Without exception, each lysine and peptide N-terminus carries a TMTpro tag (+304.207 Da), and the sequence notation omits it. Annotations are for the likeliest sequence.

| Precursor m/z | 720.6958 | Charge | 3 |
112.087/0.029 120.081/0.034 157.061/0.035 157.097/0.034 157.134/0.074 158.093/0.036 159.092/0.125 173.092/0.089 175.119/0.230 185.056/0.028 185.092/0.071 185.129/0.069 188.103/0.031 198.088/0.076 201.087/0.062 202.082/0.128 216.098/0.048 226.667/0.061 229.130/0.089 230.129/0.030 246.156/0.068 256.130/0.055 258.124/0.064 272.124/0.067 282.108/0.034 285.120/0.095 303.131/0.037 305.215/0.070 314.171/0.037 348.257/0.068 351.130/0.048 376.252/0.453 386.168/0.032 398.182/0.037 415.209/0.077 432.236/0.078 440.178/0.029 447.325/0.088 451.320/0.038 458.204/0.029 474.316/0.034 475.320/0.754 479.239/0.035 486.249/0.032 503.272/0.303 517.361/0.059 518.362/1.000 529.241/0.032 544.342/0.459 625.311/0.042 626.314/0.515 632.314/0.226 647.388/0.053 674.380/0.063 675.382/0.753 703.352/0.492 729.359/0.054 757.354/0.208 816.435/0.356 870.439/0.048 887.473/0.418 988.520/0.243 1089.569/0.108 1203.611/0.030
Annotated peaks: 175.119 is y1, 246.156 is y2, 432.236 is y3, 503.272 is y4, 632.314 is y5, 703.352 is y6, 816.435 is y7, 887.473 is y8, 988.520 is y9, 1089.569 is y10, 1203.611 is y11, 376.252 is b1, 475.320 is b2, 626.314 is b3, 757.354 is b4, 870.439 is b5, 158.093 is y1-NH3, 229.130 is y2-NH3, 415.209 is y3-NH3, 486.249 is y4-NH3, 348.257 is a1, 447.325 is a2, 729.359 is a4, 157.134 is AI-CO internal, 173.092 is TA internal, 185.129 is AI internal, 188.103 is NT-CO internal, 198.088 is NT-H2O internal, 201.087 is AE internal, 202.082 is SN internal, 216.098 is NT internal, 230.129 is AW-CO internal, 258.124 is AW internal, 272.124 is AEA internal, 285.120 is SNT-H2O internal, 303.131 is SNT internal, 314.171 is IAE internal, 458.204 is AEAW internal, 112.087 is Imm-R-NH3, 159.092 is Imm-W, 305.215 is whole tag
Ranking:
- AVC(triox)MLSNTTAIAEAWAR	90%
Molecular formula: C85[13C]7H151N23[15N]2O30S2
Calculated monoisotopic mass: 2159.0676 Da
Matched intensity: 67%
Measured neutral mass: 2159.066 Da

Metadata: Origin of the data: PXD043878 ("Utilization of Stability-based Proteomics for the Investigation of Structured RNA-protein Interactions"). The sample material stems from Homo sapiens. Digestion of the proteins employed trypsin. The spectra come from Orbitrap Exploris 480, and fragmentation was by HCD.